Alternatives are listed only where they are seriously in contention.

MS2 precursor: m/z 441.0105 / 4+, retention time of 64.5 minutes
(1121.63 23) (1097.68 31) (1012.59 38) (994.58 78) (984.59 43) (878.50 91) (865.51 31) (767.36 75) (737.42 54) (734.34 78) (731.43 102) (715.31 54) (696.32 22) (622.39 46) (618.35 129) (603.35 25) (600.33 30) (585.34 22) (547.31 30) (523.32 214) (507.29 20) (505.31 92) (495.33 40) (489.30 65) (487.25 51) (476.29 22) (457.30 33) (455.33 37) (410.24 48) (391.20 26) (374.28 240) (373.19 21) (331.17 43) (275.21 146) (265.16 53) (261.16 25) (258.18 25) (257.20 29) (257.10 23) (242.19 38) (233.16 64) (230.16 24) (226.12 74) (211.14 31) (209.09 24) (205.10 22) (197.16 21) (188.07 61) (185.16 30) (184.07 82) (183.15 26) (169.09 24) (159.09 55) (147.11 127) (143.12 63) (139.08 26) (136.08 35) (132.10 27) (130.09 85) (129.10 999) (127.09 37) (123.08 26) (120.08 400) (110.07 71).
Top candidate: EGLKLVDKFLEDVKK [firm, 99%]
Formula: C81H137N19O24
Calculated monoisotopic mass: 1760.0084 Da
Precursor mass error: +2.6 ppm
Protein: Alpha-1-antitrypsin (SERPINA1, P01009)
Precursor neutral mass: 1760.013 Da
Order not fixed by the main ion series: E1-V6, D7-K8
Fragment ions:
(1121.63 23)[y9+] (1097.68 31)[?] (1012.59 38)[?] (994.58 78)[?] (984.59 43)[?] (878.50 91)[y7+] (865.51 31)[b8-H2O+] (767.36 75)[?] (737.42 54)[b7-H2O+] (734.34 78)[?] (731.43 102)[y6+] (715.31 54)[?] (696.32 22)[?] (622.39 46)[b6-H2O+] (618.35 129)[y5+] (603.35 25)[?] (600.33 30)[y5-H2O+] (585.34 22)[?] (547.31 30)[?] (523.32 214)[b5-H2O+] (507.29 20)[?] (505.31 92)[?] (495.33 40)[?] (489.30 65)[y4+] (487.25 51)[?] (476.29 22)[?] (457.30 33)[?] (455.33 37)[?] (410.24 48)[b4-H2O+] (391.20 26)[int DKF] (374.28 240)[y3+] (373.19 21)[?] (331.17 43)[?] (275.21 146)[y2+] (265.16 53)[?] (261.16 25)[int FL] (258.18 25)[y2-NH3+] (257.20 29)[y2-H2O+] (257.10 23)[?] (242.19 38)[int LK] (233.16 64)[int FL-CO] (230.16 24)[?] (226.12 74)[?] (211.14 31)[?] (209.09 24)[?] (205.10 22)[?] (197.16 21)[?] (188.07 61)[?] (185.16 30)[?] (184.07 82)[?] (183.15 26)[?] (169.09 24)[?] (159.09 55)[?] (147.11 127)[y1+] (143.12 63)[?] (139.08 26)[?] (136.08 35)[?] (132.10 27)[?] (130.09 85)[y1-NH3+] (129.10 999)[y1-H2O+] (127.09 37)[?] (123.08 26)[?] (120.08 400)[imm. F] (110.07 71)[?].

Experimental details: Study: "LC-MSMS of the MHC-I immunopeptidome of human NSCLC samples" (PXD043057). The sample is from Homo sapiens. Conditions of this sample: material: lung tumor tissue; clinical group: non-small cell lung carcinoma; extract: MHC class I immunoprecipitation (W6/32), eluted peptides. No protease was added before measurement. The data come from orbitrap.